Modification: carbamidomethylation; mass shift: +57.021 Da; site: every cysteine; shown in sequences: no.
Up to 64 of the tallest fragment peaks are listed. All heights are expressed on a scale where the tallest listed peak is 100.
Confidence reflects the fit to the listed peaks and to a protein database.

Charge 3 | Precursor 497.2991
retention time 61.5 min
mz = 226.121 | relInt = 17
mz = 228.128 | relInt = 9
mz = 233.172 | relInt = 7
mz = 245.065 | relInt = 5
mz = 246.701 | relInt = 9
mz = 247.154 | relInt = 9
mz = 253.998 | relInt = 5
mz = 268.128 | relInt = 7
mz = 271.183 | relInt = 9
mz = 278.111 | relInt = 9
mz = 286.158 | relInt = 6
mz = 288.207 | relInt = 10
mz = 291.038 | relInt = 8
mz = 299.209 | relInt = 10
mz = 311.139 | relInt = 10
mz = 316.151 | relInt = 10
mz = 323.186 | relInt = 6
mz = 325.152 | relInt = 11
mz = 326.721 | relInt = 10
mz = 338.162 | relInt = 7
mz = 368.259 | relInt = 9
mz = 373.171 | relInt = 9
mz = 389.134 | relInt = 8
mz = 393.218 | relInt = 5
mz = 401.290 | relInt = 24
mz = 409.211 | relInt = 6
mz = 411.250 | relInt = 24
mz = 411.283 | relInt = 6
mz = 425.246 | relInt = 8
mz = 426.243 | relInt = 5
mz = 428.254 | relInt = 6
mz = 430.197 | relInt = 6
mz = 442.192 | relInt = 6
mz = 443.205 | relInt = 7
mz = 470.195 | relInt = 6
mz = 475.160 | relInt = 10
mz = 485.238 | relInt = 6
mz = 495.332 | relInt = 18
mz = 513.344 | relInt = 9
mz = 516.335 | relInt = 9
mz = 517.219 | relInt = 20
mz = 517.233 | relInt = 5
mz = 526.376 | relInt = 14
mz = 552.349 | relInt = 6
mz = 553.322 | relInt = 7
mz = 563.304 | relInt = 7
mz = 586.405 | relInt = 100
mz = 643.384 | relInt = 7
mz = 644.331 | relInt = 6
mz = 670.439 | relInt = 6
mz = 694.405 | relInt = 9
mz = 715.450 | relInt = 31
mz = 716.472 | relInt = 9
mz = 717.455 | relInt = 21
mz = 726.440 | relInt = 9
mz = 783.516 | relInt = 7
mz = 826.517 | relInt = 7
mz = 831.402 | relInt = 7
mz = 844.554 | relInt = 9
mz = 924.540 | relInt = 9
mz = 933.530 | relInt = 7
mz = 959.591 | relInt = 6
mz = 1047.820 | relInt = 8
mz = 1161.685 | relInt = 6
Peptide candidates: {"FIALSDKEGKLLR": "90%"}
Theoretical neutral mass: 1488.8664 Da
Error: +6.1 ppm
Intensity explained: 30%
Cleavages seen: 4 of 12
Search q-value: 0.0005
Protein match: NAD-dependent protein deacetylase sirtuin-1 (SIRT1, Q96EB6)
Taxon: Homo sapiens
Measured neutral mass: 1488.875 Da
Identified fragments:
288.207,y2
401.290,y3
586.405,y5
715.450,y6
826.517,y7-NH3
299.209,int. GKL
316.151,int. LSD
373.171,int. DKE
428.254,int. EGKL

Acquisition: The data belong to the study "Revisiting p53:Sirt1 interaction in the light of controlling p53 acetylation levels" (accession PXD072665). Sample species: Homo sapiens. Recorded for this sample: material: recombinant Sirt1; treatment: DSBU cross-linking; extract: AspN and trypsin digest. Proteolysis was carried out with trypsin.